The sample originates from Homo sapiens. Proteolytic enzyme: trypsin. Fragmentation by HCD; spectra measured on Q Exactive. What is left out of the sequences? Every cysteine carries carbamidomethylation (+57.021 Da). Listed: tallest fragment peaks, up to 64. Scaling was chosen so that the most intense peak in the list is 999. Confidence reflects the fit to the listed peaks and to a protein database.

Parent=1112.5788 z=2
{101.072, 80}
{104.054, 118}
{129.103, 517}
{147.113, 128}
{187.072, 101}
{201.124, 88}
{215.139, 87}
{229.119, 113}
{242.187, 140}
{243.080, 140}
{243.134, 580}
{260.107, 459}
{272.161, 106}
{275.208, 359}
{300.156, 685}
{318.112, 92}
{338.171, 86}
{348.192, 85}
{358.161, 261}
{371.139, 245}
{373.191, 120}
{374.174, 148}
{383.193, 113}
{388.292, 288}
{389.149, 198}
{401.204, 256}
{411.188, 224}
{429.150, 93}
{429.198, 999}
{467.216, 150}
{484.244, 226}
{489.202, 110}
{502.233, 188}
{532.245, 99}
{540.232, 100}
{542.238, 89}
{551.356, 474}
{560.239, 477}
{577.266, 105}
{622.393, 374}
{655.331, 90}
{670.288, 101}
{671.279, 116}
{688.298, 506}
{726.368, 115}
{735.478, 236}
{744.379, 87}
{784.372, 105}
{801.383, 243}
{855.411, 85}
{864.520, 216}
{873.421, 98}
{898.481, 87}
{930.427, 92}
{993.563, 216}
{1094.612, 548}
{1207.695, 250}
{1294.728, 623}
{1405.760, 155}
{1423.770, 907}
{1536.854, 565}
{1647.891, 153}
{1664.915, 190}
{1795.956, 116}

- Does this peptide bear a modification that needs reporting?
  No, nothing to report.

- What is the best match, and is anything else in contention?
  1) ADLEMQIESLTEELAYLKK (confidence 0.99)

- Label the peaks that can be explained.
  429.20 -> b4+, 1423.77 -> y12+, 300.16 -> b3+, 1294.73 -> y11+, 243.13 -> int. LE, 1536.85 -> y13+, 1094.61 -> y9+, 129.10 -> y1-H2O+, 688.30 -> b6+, 560.24 -> b5+, 551.36 -> y4+, 260.11 -> int. MQ, 622.39 -> y5+, 275.21 -> y2+, 388.29 -> y3+, 358.16 -> int. DLE, 401.20 -> a4+, 1207.70 -> y10+, 371.14 -> int. EMQ-H2O, 801.38 -> b7+, 735.48 -> y6+, 411.19 -> b4-H2O+, 993.56 -> y8+, 864.52 -> y7+, 389.15 -> int. EMQ, 1664.92 -> y14+, 502.23 -> int. LEMQ, 1405.76 -> y12-H2O+, 1647.89 -> y14-NH3+, 374.17 -> int. LEM, 242.19 -> int. LK, 147.11 -> y1+, 373.19 -> int. MQI, 104.05 -> M immonium, 1795.96 -> y15+, 229.12 -> int. DL, 489.20 -> int. DLEM, 272.16 -> a3+, 187.07 -> b2+, 670.29 -> b6-H2O+, 532.25 -> a5+, 930.43 -> b8+, 201.12 -> int. SL, 898.48 -> y15++, 215.14 -> int. LT, 348.19 -> int. LAY, 101.07 -> Q immonium

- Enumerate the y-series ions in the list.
  y1, y2, y3, y4, y5, y6, y7, y8, y9, y10, y11, y12, y13, y14 and y15.

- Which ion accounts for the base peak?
  At m/z 429.198: b4+, corresponding to the first 4 residues (ADLE), charge 1+.

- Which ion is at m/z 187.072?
  Assignment for m/z 187.072: b2+, i.e. the first 2 residues (AD), charge 1+.